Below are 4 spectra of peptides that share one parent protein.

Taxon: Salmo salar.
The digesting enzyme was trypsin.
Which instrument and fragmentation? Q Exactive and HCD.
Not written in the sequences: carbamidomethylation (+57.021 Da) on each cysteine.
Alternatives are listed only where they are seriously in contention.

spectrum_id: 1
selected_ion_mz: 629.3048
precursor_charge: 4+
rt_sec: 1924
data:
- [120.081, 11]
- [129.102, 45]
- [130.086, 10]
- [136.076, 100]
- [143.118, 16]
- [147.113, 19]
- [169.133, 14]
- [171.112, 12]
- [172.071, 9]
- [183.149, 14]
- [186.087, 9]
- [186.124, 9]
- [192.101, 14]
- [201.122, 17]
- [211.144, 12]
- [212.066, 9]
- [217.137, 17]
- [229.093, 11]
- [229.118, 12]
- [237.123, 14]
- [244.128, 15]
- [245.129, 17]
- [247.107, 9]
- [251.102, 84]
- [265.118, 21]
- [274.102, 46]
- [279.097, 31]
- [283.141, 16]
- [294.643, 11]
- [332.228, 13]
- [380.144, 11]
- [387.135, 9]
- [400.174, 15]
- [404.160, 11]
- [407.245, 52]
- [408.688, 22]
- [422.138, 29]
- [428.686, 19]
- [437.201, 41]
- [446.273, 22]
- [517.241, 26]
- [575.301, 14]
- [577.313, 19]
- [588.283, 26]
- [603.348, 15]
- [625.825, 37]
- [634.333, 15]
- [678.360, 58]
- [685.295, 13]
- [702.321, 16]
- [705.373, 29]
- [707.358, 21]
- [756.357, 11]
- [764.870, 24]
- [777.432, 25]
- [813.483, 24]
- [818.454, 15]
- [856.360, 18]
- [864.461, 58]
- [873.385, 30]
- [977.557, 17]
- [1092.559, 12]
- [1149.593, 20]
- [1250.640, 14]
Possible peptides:
- KDCLANNGLDYTGDLSVTMNGKK: 99%
Peak annotations: 129.102 -> y_1-H2O, 130.086 -> y_1-NH3, 136.076 -> immonium Y, 143.118 -> int(GL-CO), 147.113 -> y_1, 171.112 -> int(GL), 172.071 -> int(NG), 186.087 -> int(AN), 186.124 -> int(GK), 201.122 -> int(LS), 229.093 -> int(NN), 229.118 -> int(LD), 237.123 -> int(YT-CO), 244.128 -> b_2, 247.107 -> int(YT-H2O), 251.102 -> int(DY-CO), 265.118 -> int(YT), 274.102 -> int(TGD), 279.097 -> int(DY), 294.643 -> b_5²⁺, 332.228 -> y_3, 380.144 -> int(DYT), 387.135 -> b_3-NH3, 400.174 -> b_7-NH3²⁺, 404.160 -> b_3, 408.688 -> b_7²⁺, 428.686 -> b_8-NH3²⁺, 437.201 -> b_8²⁺, 446.273 -> y_4, 517.241 -> b_4, 575.301 -> y_11²⁺, 577.313 -> y_5, 588.283 -> b_5, 625.825 -> y_12²⁺, 678.360 -> y_6, 685.295 -> b_6-NH3, 702.321 -> b_6, 707.358 -> y_13²⁺, 756.357 -> y_14-NH3²⁺, 764.870 -> y_14²⁺, 777.432 -> y_7, 856.360 -> b_8-NH3, 864.461 -> y_8, 873.385 -> b_8, 977.557 -> y_9, 1092.559 -> y_10, 1149.593 -> y_11, 1250.640 -> y_12

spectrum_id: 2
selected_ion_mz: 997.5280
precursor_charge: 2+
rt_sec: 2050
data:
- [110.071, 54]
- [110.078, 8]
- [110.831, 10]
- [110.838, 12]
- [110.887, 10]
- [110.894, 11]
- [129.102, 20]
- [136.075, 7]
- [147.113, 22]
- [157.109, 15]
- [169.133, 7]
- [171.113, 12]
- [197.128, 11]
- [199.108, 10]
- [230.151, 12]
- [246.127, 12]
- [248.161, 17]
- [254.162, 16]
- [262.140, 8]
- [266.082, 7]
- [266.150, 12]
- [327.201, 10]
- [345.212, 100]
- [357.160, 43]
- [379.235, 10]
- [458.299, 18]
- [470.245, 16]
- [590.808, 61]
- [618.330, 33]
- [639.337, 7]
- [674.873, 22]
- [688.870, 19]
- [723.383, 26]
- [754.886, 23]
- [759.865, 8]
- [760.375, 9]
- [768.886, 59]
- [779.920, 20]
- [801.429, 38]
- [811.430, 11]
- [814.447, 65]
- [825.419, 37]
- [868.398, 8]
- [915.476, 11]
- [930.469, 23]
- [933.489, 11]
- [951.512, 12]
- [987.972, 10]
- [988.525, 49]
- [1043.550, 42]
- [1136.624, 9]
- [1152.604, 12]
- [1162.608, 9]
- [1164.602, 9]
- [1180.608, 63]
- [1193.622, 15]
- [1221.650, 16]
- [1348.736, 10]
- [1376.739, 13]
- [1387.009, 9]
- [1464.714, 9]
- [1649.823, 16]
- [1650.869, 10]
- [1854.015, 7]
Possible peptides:
- RPIAFTDEIHPVCLPTK: 99%
Peak annotations: 110.071 -> immonium H, 129.102 -> y_1-H2O, 147.113 -> y_1, 169.133 -> int(PV-CO), 171.113 -> int(PT-CO), 197.128 -> int(PV), 199.108 -> int(PT), 230.151 -> y_2-H2O, 248.161 -> y_2, 254.162 -> b_2, 327.201 -> y_3-H2O, 345.212 -> y_3, 357.160 -> int(PVC), 458.299 -> y_4, 470.245 -> int(PVCL), 590.808 -> b_10²⁺, 618.330 -> y_5, 639.337 -> b_11²⁺, 688.870 -> b_12²⁺, 759.865 -> b_13-H2O²⁺, 760.375 -> b_13-NH3²⁺, 768.886 -> b_13²⁺, 801.429 -> b_7, 814.447 -> y_7, 825.419 -> b_14²⁺, 915.476 -> b_16-H2O²⁺, 930.469 -> b_8, 933.489 -> y_8-H2O, 951.512 -> y_8, 988.525 -> precursor-H2O²⁺, 1043.550 -> b_9, 1162.608 -> b_10-H2O, 1180.608 -> b_10, 1193.622 -> y_10, 1348.736 -> a_12, 1376.739 -> b_12, 1649.823 -> b_14

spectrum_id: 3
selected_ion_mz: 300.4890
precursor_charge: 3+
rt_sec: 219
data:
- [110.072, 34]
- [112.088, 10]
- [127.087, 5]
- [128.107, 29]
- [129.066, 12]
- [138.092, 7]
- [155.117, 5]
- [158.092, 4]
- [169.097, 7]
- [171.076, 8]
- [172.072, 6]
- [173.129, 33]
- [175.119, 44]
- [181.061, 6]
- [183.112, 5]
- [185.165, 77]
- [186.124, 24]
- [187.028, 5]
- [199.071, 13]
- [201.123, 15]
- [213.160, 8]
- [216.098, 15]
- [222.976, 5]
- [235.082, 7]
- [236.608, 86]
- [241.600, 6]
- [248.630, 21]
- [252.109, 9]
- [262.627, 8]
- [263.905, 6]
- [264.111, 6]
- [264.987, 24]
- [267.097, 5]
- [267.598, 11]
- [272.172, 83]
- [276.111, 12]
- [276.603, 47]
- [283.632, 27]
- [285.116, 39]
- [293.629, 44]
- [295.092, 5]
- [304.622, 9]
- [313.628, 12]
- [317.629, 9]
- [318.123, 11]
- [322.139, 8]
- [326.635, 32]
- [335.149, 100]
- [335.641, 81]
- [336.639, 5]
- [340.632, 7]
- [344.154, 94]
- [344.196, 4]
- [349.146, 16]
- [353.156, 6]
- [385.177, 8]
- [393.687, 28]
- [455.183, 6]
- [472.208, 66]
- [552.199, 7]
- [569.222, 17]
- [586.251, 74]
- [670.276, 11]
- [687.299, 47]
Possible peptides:
- LVTNHCR: 99%
Peak annotations: 110.072 -> immonium H, 112.088 -> immonium R-NH3, 158.092 -> y_1-NH3, 173.129 -> int(VT-CO), 175.119 -> y_1, 183.112 -> int(VT-H2O), 185.165 -> a_2, 201.123 -> int(VT), 213.160 -> b_2, 216.098 -> int(TN), 236.608 -> y_3²⁺, 252.109 -> int(NH), 285.116 -> y_4-NH3²⁺, 293.629 -> y_4²⁺, 318.123 -> y_2-NH3, 335.149 -> y_2, 335.641 -> y_5-NH3²⁺, 344.154 -> y_5²⁺, 353.156 -> int(TNH), 385.177 -> y_6-NH3²⁺, 393.687 -> y_6²⁺, 455.183 -> y_3-NH3, 472.208 -> y_3, 569.222 -> y_4-NH3, 586.251 -> y_4, 670.276 -> y_5-NH3, 687.299 -> y_5

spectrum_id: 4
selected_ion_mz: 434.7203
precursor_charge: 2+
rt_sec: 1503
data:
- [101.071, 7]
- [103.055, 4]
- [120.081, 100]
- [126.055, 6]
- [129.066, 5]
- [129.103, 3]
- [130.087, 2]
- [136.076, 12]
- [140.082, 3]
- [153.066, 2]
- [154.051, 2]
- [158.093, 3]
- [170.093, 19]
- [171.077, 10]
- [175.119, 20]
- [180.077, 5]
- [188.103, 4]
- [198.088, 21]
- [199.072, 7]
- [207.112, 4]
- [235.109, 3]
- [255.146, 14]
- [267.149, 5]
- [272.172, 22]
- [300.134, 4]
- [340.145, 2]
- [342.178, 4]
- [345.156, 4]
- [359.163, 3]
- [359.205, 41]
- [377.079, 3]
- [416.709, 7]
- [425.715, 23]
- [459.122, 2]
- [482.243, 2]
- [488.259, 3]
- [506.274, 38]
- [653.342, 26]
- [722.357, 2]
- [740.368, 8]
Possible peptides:
- QSFFSPR: 99%
Peak annotations: 101.071 -> a_1, 120.081 -> immonium F, 158.093 -> y_1-NH3, 175.119 -> y_1, 188.103 -> a_2, 198.088 -> b_2-H2O, 199.072 -> b_2-NH3, 207.112 -> int(SF-CO), 235.109 -> int(SF), 255.146 -> y_2-NH3, 272.172 -> y_2, 342.178 -> y_3-NH3, 345.156 -> b_3-H2O, 359.205 -> y_3, 425.715 -> precursor-H2O²⁺, 488.259 -> y_4-H2O, 506.274 -> y_4, 653.342 -> y_5, 722.357 -> y_6-H2O, 740.368 -> y_6

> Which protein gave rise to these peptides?
Prothrombin (LOC106561958, A0A1S3KUC3).

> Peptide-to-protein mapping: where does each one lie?
KDCLANNGLDYTGDLSVTMNGKK (213-235), LVTNHCR (259-265), QSFFSPR (318-324), RPIAFTDEIHPVCLPTK (467-483).

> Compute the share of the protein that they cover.
Of the 622 residues in the protein, the peptides cover 54, or 9%.